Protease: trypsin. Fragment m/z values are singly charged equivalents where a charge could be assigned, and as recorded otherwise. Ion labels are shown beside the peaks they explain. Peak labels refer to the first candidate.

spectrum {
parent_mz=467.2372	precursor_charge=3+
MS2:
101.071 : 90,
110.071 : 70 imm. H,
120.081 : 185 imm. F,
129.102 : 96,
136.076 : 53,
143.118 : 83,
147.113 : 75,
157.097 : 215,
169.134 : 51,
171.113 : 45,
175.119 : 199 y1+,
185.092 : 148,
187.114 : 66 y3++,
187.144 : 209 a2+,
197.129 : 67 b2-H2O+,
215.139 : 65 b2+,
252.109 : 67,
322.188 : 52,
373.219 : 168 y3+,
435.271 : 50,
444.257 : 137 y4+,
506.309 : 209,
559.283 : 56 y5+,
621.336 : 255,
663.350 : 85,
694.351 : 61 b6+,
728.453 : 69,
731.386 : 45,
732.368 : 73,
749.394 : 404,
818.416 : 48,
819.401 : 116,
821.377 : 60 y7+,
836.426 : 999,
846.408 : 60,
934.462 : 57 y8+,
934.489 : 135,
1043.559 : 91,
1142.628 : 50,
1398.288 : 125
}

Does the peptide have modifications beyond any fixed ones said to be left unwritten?
Nope.

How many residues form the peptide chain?
It has 12 residues.

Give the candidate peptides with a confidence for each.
{"TINHLDFDAPTR": "99%"}

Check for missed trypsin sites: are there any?
None present.

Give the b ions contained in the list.
b2 and b6.

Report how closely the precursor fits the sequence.
With a calculated m/z of 467.2370, the error comes to +0.4 ppm.